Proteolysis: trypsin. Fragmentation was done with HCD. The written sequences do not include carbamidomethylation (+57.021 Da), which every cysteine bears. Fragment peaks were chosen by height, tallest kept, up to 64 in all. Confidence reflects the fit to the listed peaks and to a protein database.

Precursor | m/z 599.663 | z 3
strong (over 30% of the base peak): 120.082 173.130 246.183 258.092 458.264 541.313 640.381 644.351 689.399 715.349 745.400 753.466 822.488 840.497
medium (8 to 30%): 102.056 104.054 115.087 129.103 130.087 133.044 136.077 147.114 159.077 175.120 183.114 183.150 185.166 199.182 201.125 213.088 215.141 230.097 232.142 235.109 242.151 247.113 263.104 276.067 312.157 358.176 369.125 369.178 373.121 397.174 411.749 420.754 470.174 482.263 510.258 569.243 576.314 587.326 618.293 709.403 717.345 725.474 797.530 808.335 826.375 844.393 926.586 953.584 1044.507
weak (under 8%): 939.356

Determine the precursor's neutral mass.
1795.967 Da = 3 × (m/z − 1.00728).

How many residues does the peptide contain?
Its length is 16 residues.

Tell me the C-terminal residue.
Lysine, symbol K.

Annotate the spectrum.
147.114 is y1 +K, 246.183 is y2 +V, 458.264 is y4 +PD, 618.293 is y5 +C, 715.349 is y6 +P, 358.176 is y6 2+, 844.393 is y7 +Q[Deamidated], 1044.507 is y9 +SI, 541.313 is b5, 640.381 is b6 +V, 753.466 is b7 +I, 840.497 is b8 +S, 420.754 is b8 2+, 953.584 is b9 +I, 129.103 is y1-H2O, 130.087 is y1-NH3, 826.375 is y7-H2O, 120.082 is b2-NH3 2+, 822.488 is b8-H2O, 411.749 is b8-H2O 2+, 725.474 is a7, 173.130 is internal IS-CO, 183.114 is internal IS-H2O, 201.125 is internal IS, 213.088 is internal PD, 230.097 is internal PC-CO, 258.092 is internal PC, 312.157 is internal PDV, 373.121 is internal CPD, 470.174 is internal PCPD, 569.243 is internal PCPDV, 133.044 is imm. C(cam)

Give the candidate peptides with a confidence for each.
VRLGDVISIQ[Deamidated]PCPDVK, almost certain, 99%

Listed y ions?
y1, y2, y4, y5, y6, y7 and y9.

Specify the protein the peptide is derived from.
Transitional endoplasmic reticulum ATPase (VCP, P55072), residues 94 to 109.

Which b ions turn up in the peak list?
b5, b6, b7, b8 and b9.